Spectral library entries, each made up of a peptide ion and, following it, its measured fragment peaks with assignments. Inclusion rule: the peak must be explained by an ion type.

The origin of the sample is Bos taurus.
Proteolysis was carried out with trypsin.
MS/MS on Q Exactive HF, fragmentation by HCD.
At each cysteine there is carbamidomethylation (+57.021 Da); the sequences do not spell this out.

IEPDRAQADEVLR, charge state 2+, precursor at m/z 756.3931
1337.649(134) = b12
1252.618(159) = y11-NH3
1224.604(95) = b11
1155.574(43) = y10-NH3
1125.522(163) = b10
996.474(353) = b9
901.475(128) = y8
881.438(41) = b8
830.438(70) = y7
747.872(127) = prec-NH3++
747.395(40) = prec-H2O++
702.370(60) = y6
665.336(78) = b6-NH3
664.331(44) = b6-H2O
635.329(999) = y11++
626.816(244) = y11-NH3++
614.326(41) = y5-NH3
611.322(38) = b5
563.258(33) = b10++
529.291(515) = y9++
516.313(426) = y4
387.271(114) = y3
344.147(48) = int DEV
343.172(60) = int DRA
271.178(113) = y2-NH3
243.138(99) = b2
215.139(118) = a2
175.119(463) = y1
158.093(53) = y1-NH3
ID confidence: 0.99